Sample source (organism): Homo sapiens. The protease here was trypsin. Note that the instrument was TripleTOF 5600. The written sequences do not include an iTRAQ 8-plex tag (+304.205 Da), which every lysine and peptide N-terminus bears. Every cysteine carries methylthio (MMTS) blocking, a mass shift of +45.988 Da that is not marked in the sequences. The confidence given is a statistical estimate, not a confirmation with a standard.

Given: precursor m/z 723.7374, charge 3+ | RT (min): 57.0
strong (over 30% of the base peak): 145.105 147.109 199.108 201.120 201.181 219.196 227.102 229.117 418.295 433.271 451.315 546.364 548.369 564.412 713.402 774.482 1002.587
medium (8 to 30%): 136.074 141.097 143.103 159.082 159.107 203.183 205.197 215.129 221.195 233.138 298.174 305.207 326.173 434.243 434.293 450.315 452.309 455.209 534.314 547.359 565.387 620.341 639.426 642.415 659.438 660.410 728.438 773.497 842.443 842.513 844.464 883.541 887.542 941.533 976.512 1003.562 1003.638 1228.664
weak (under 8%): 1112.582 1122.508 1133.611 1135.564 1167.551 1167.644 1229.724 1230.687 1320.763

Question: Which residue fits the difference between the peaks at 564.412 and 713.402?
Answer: Gap of 148.990 observed, consistent with residue mass 148.997 for cysteine (C) with methylthio (MMTS) blocking.

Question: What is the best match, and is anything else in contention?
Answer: QLLDLDPEVECLK, probability 90%

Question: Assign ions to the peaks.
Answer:
m/z 451.315: y1
m/z 1002.587: b6
m/z 433.271: b1
m/z 546.364: b2
m/z 713.402: y3
m/z 564.412: y2
m/z 842.443: y4
m/z 659.438: b3
m/z 326.173: int(LDP)
m/z 887.542: b5
m/z 434.293: y1-NH3
m/z 1228.664: b8
m/z 642.415: b3-NH3

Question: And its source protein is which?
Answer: Golgi phosphoprotein 3 (GOLPH3, Q9H4A6), residues 270 to 282.